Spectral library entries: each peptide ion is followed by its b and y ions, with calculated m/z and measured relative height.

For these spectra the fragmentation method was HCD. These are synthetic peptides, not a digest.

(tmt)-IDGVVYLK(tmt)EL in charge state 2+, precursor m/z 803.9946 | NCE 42
343.254 [46%][b1] 458.281 [100%][b2]
515.303 [60%][b3] 614.371 [79%][b4]
618.402 [36%][y3] 673.926 [9%][b8^2]
713.440 [56%][b5] 731.486 [19%][y4]
738.447 [6%][b9^2] 876.503 [33%][b6]
894.550 [20%][y5] 989.587 [12%][b7]
993.618 [11%][y6] 1149.708 [8%][y8]
1264.735 [6%][y9]

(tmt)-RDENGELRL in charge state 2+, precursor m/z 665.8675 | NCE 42
288.203 [100%][y2] 386.271 [30%][b1]
401.287 [87%][y3] 465.728 [57%][b6^2]
501.298 [31%][b2] 600.320 [31%][b8^2]
630.341 [12%][b3] 701.394 [18%][y6]
744.384 [8%][b4] 801.405 [9%][b5]
830.437 [31%][y7] 930.448 [62%][b6]
945.464 [24%][y8] 1043.532 [24%][b7]

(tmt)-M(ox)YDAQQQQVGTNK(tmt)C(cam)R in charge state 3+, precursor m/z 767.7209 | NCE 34
175.119 [58%][y1] 335.150 [15%][y2]
346.707 [6%][y3^2] 377.206 [21%][b1]
403.729 [12%][y4^2] 454.253 [6%][y5^2]
482.763 [15%][y6^2] 532.298 [18%][y7^2]
540.269 [9%][b2] 596.327 [12%][y8^2]
655.296 [48%][b3] 660.356 [12%][y9^2]
692.407 [9%][y3] 724.385 [12%][y10^2]
726.333 [33%][b4] 788.415 [21%][y11^2]
806.450 [18%][y4] 823.933 [70%][y12^2]
854.392 [30%][b5] 881.447 [12%][y13^2]
907.498 [21%][y5] 962.978 [24%][y14^2]
964.520 [100%][y6] 982.450 [15%][b6]
1063.588 [55%][y7] 1110.509 [6%][b7]
1191.647 [36%][y8] 1319.705 [24%][y9]
1447.764 [9%][y10] 1924.950 [9%][y14]

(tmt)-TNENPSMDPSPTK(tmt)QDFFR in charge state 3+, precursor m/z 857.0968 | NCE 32
175.119 [3%][y1] 331.218 [2%][b1]
445.261 [1%][b2] 469.256 [9%][y3]
574.303 [4%][b3] 634.353 [7%][y8^2]
677.869 [2%][y9^2] 688.346 [9%][b4]
726.396 [100%][y10^2] 872.431 [1%][b6]
941.472 [2%][y14^2] 998.493 [1%][y15^2]
1003.472 [1%][b7] 1051.017 [3%][b15^2]
1118.499 [25%][b8] 1267.700 [1%][y8]
1451.784 [2%][y10]

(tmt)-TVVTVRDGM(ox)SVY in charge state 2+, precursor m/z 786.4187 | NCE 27
182.081 [5%][y1] 281.150 [5%][y2]
331.218 [36%][b1] 368.182 [3%][y3]
430.286 [35%][b2] 443.290 [13%][b6^2]
500.803 [65%][b7^2] 529.355 [27%][b3]
572.238 [2%][y5] 602.831 [8%][b9^2]
630.402 [17%][b4] 646.348 [30%][b10^2]
695.882 [100%][b11^2] 729.471 [21%][b5]
843.367 [7%][y7] 885.572 [3%][b6]
942.435 [6%][y8] 1000.599 [8%][b7]
1043.483 [20%][y9] 1142.551 [28%][y10]
1241.620 [25%][y11]

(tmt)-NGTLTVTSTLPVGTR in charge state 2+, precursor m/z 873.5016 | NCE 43
175.119 [97%][y1] 276.167 [10%][y2]
333.188 [24%][y3] 344.213 [62%][b1]
372.224 [8%][y7^2] 401.235 [47%][b2]
502.282 [93%][b3] 529.309 [71%][y5]
615.366 [59%][b4] 642.393 [26%][y6]
716.414 [100%][b5] 743.441 [15%][y7]
815.482 [37%][b6] 830.473 [20%][y8]
916.530 [20%][b7] 931.521 [30%][y9]
1003.562 [14%][b8] 1030.589 [18%][y10]
1104.610 [13%][b9] 1131.637 [28%][y11]
1244.721 [14%][y12] 1345.769 [10%][y13]
1402.790 [20%][y14] 1571.884 [9%][b14]

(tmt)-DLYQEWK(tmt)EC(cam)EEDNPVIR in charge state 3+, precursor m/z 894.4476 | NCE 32
175.119 [40%][y1] 288.203 [4%][y2]
345.197 [30%][b1] 458.281 [17%][b2]
484.324 [16%][y4] 598.367 [100%][y5]
621.345 [15%][b3] 711.395 [28%][b7^2]
713.394 [10%][y6] 749.403 [15%][b4]
775.916 [24%][b8^2] 809.409 [11%][y11^2]
842.437 [12%][y7] 855.932 [8%][b9^2]
878.446 [25%][b5] 902.448 [32%][y12^2]
920.453 [13%][b10^2] 966.970 [7%][y13^2]
971.479 [6%][y8] 984.974 [8%][b11^2]
1030.999 [6%][y14^2] 1042.488 [70%][b12^2]
1064.525 [4%][b6] 1099.509 [29%][b13^2]
1112.531 [10%][y15^2] 1131.510 [7%][y9]
1148.036 [4%][b14^2] 1169.073 [11%][y16^2]
1197.570 [9%][b15^2] 1254.112 [8%][b16^2]
1260.552 [7%][y10]